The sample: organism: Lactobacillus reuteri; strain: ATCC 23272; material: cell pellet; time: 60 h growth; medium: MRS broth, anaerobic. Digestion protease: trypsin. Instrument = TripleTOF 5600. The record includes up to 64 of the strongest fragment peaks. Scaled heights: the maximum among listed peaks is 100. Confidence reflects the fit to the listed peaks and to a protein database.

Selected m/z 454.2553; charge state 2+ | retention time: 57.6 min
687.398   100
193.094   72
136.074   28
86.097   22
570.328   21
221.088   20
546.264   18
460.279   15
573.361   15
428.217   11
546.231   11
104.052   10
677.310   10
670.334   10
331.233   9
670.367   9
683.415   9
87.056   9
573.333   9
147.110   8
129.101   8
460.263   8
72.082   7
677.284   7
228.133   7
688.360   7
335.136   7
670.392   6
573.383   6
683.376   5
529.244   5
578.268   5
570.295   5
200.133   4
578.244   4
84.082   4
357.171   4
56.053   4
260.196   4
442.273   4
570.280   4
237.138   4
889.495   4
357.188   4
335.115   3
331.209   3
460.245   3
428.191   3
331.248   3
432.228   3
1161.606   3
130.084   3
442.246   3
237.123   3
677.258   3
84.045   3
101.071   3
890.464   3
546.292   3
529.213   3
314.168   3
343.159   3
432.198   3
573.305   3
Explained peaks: 147.11: y1 +K | 260.20: y2 +L | 331.23: y3 +A | 460.28: y4 +E | 573.36: y5 +I | 687.40: y6 +N | 221.09: b2 +GY | 335.14: b3 +N | 129.10: y1-H2O | 130.08: y1-NH3 | 442.27: y4-H2O | 670.37: y6-NH3 | 193.09: a2 | 228.13: int(NI) | 314.17: int(IEA) | 357.17: int(NIE) | 428.22: int(NIEA) | 84.05: Imm-E-H2O | 84.08: Imm-K-NH3 | 86.10: Imm-L/I | 87.06: Imm-N | 136.07: Imm-Y
Rank 1: GYNIEALK
Chance of being right: 99%
Mods: none
Elemental formula: C41H66N10O13
Bonds covered: 6 of 7
Protein: Nucleoside diphosphate kinase (Lreu_0202, A5VHZ8)
Residues: 32-39
Precursor neutral mass: 906.496 Da